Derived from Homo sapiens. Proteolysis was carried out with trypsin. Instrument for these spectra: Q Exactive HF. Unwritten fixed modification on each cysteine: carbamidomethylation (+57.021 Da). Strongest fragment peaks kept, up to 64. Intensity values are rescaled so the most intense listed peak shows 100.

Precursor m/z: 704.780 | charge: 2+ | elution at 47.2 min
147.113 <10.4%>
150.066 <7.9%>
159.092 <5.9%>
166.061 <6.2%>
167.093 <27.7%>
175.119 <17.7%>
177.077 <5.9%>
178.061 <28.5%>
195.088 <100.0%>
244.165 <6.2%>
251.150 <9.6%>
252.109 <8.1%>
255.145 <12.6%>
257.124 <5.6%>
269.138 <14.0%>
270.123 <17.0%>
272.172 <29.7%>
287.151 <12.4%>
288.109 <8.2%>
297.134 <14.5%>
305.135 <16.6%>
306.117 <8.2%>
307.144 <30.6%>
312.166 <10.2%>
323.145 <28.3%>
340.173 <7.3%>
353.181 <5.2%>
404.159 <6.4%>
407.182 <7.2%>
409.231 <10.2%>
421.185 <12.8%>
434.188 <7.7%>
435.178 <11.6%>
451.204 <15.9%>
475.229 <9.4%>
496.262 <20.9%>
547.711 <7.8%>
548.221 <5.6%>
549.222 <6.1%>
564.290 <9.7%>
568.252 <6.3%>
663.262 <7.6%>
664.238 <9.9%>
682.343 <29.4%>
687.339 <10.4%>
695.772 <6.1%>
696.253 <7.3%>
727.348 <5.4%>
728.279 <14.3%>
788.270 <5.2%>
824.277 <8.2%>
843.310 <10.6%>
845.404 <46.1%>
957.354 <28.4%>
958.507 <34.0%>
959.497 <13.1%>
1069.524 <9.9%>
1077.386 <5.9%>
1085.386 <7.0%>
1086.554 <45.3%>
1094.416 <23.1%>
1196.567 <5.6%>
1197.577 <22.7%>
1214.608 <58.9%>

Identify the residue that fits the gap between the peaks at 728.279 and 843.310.
Subtraction gives 115.031, which matches the residue mass of aspartate (D) (115.027).

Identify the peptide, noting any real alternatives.
QWHNDCFNCK (0.99)

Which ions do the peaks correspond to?
147.11: y1 | 159.09: Imm-W | 287.15: a2 | 297.13: b2-H2O | 307.14: y2 | 404.16: y3-NH3 | 421.19: y3 | 434.19: b3-H2O | 435.18: b3-NH3 | 547.71: y8++ | 549.22: b4-NH3 | 568.25: y4 | 663.26: b5-H2O | 664.24: b5-NH3 | 695.77: p-H2O++ | 728.28: y5 | 824.28: b6-NH3 | 843.31: y6 | 957.35: y7 | 1077.39: y8-NH3 | 1085.39: b8-NH3 | 1094.42: y8

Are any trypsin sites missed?
It has none.

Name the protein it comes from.
Four and a half LIM domains protein 2 (FHL2, Q14192), residues 243 to 252.